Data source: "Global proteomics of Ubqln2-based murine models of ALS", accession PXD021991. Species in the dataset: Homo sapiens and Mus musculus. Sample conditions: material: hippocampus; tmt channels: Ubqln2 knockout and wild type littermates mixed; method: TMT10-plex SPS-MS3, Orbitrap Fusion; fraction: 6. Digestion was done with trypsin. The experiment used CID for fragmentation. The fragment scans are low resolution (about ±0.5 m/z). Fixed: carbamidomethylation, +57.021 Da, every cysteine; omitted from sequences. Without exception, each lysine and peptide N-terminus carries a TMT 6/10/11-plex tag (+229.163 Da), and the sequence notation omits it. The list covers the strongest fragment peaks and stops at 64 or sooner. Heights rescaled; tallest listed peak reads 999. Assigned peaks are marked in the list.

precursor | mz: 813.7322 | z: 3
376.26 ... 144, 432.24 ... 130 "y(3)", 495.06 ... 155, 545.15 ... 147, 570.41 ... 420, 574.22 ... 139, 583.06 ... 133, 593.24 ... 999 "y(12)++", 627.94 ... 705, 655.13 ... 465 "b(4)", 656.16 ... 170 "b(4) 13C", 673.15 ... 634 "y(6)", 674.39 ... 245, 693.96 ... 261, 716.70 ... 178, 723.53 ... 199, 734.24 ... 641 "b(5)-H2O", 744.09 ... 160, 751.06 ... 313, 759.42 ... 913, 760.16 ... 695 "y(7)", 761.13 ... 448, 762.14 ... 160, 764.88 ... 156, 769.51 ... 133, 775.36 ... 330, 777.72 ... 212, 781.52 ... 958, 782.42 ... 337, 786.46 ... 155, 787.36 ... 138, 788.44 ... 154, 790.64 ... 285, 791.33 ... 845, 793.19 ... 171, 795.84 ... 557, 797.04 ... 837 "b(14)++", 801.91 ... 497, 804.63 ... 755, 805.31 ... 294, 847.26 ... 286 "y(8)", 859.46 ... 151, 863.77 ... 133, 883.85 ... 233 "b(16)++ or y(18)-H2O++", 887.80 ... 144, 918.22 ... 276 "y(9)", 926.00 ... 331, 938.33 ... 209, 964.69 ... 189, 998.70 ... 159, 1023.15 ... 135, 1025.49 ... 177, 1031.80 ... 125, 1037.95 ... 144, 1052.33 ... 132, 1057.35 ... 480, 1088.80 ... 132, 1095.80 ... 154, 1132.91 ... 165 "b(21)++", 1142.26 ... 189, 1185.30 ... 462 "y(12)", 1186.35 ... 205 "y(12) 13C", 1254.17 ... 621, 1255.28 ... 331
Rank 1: QPAEPGTSQEPGLASSPSGCPR
Confidence: probable, 90%
Alternative assignments: n/a
Modified residues: only the fixed ones | Calculated mass: 2438.1699 Da | Precursor mass error: +2.0 ppm | Explained intensity: 30% | Cleavages seen: 8 of 21 | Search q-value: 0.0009 | Species: Mus musculus | Order not fixed by the main ion series: Q1-E4, P5-E10, P11-L13, P17-G19, C20-P21